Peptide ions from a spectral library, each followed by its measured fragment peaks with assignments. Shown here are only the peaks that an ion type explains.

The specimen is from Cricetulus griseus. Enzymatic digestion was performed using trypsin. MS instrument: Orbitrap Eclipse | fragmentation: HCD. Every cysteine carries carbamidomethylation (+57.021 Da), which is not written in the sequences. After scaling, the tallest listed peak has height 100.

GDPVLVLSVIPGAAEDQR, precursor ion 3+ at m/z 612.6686
(155.081,5) <internal PG>
(169.134,4) <internal PV-CO>
(173.056,4) <b2+>
(175.119,9) <y1+>
(185.165,3) <internal VL-CO>
(197.128,7) <internal PV>
(201.123,4) <internal LS>
(213.160,4) <internal VL>
(226.119,6) <internal PGA>
(244.093,6) <internal DQ>
(270.109,3) <b3+>
(282.181,7) <internal VLS-H2O>
(297.156,3) <internal PGAA>
(300.192,4) <internal VLS>
(303.178,27) <y2+>
(310.213,7) <internal PVL>
(341.182,3) <a4+>
(369.178,3) <b4+>
(409.282,8) <internal PVLV>
(413.276,3) <internal LVLS>
(418.205,3) <y3+>
(422.202,69) <y8++>
(478.744,6) <y9++>
(482.262,9) <b5+>
(522.366,6) <internal PVLVL>
(541.226,7) <internal PGAAED>
(547.248,4) <y4+>
(581.330,11) <b6+>
(609.398,4) <internal PVLVLS>
(618.285,8) <y5+>
(689.322,8) <y6+>
(694.414,5) <b7+>
(746.344,26) <y7+>
(763.437,4) <b8-H2O+>
(781.446,6) <b8+>
(843.397,100) <y8+>
(862.504,6) <b9-H2O+>
(880.515,4) <b9+>
(956.482,6) <y9+>
(1142.581,2) <y11+>
Certainty: 99%

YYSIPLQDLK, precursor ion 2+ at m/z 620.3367
(129.102,2) <y1-H2O+>
(130.087,1) <y1-NH3+>
(136.076,51) <imm(Y)>
(147.113,2) <y1+>
(260.198,5) <y2+>
(299.140,63) <a2+>
(327.135,23) <b2+>
(339.204,5) <internal PLQ>
(357.178,1) <internal LQD>
(357.215,5) <y6++>
(375.225,4) <y3+>
(396.157,33) <b3-H2O+>
(414.167,18) <b3+>
(454.231,15) <internal PLQD>
(485.273,1) <y4-H2O+>
(486.258,2) <y4-NH3+>
(503.284,5) <y4+>
(509.241,4) <b4-H2O+>
(567.316,8) <internal PLQDL>
(616.368,3) <y5+>
(695.411,3) <y6-H2O+>
(696.401,1) <y6-NH3+>
(713.421,100) <y6+>
(826.505,9) <y7+>
(895.526,1) <y8-H2O+>
(913.537,54) <y8+>
(1076.600,7) <y9+>
Certainty: 99%

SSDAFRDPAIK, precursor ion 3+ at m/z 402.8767
(120.081,17) <imm(F)>
(129.102,60) <y1-H2O+>
(130.086,57) <y1-NH3+>
(147.077,58) <a2+>
(147.113,82) <y1+>
(157.061,12) <b2-H2O+>
(175.072,30) <b2+>
(242.187,7) <y2-H2O+>
(260.197,43) <y2+>
(272.088,7) <b3-H2O+>
(282.182,16) <internal PAI>
(331.235,9) <y3+>
(419.205,6) <internal FRD>
(423.746,5) <y7++>
(428.288,100) <y4+>
(459.265,25) <y8++>
(490.242,36) <internal DAFR>
(516.778,32) <y9++>
(560.295,28) <y10++>
(947.422,5) <b9+>
Certainty: 99%

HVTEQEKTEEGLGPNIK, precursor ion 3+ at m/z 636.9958
(200.139,7) <internal NI-CO>
(203.103,7) <internal TE-CO>
(209.140,73) <a2+>
(212.103,10) <internal PN>
(228.135,7) <internal NI>
(231.098,10) <internal TE>
(237.135,85) <b2+>
(240.098,7) <internal EQ-H2O>
(258.109,7) <internal EQ>
(260.197,7) <y2+>
(269.125,9) <internal GPN>
(414.236,19) <y8++>
(467.224,10) <b4+>
(471.293,17) <y4+>
(477.239,14) <b8++>
(488.199,8) <internal TEQE>
(528.314,37) <y5+>
(595.283,18) <b5+>
(597.275,8) <b10-H2O++>
(606.283,9) <b10++>
(630.989,33) <precursor-H2O+++>
(641.398,8) <y6+>
(691.336,7) <b12++>
(698.420,47) <y7+>
(710.839,9) <b13-H2O++>
(719.845,8) <b13++>
(721.879,8) <y13++>
(724.326,42) <b6+>
(786.400,10) <y14++>
(816.391,10) <b15-H2O++>
(816.886,13) <b15-NH3++>
(825.392,19) <b15++>
(827.461,38) <y8+>
(827.917,10) <y15-H2O++>
(836.922,100) <y15++>
(852.419,17) <b7+>
(886.456,36) <y16++>
(956.502,33) <y9+>
(1057.550,49) <y10+>
(1185.645,8) <y11+>
Certainty: 99%

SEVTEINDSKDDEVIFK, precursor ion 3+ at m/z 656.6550
(173.129,5) <internal VT-CO>
(183.113,7) <internal VT-H2O>
(189.087,69) <a2+>
(200.140,15) <internal IN-CO>
(201.124,11) <internal VT>
(203.103,4) <internal TE-CO>
(217.082,100) <b2+>
(228.135,5) <internal IN>
(229.119,4) <internal EV>
(231.098,12) <internal TE>
(276.171,3) <y2-H2O+>
(294.182,34) <y2+>
(312.156,10) <internal EVT-H2O>
(316.151,13) <b3+>
(330.167,6) <internal EVT>
(344.184,3) <internal TEI>
(399.189,3) <b4-H2O+>
(407.266,10) <y3+>
(417.199,4) <b4+>
(506.335,4) <y4+>
(528.231,3) <b5-H2O+>
(540.784,7) <y9++>
(635.377,5) <y5+>
(711.860,35) <y12++>
(750.404,4) <y6+>
(767.375,8) <y13-H2O++>
(767.877,8) <y13-H2O++ M+1>
(776.381,31) <y13++>
(817.901,5) <y14-H2O++>
(818.398,6) <y14-NH3++>
(826.906,99) <y14++>
(865.432,11) <y7+>
(867.435,7) <y15-H2O++>
(876.440,82) <y15++>
(931.954,3) <y16-H2O++>
(993.526,5) <y8+>
(1080.558,12) <y9+>
(1195.585,9) <y10+>
(1292.606,4) <y11-NH3+>
(1309.628,16) <y11+>
(1422.711,4) <y12+>
Certainty: 99%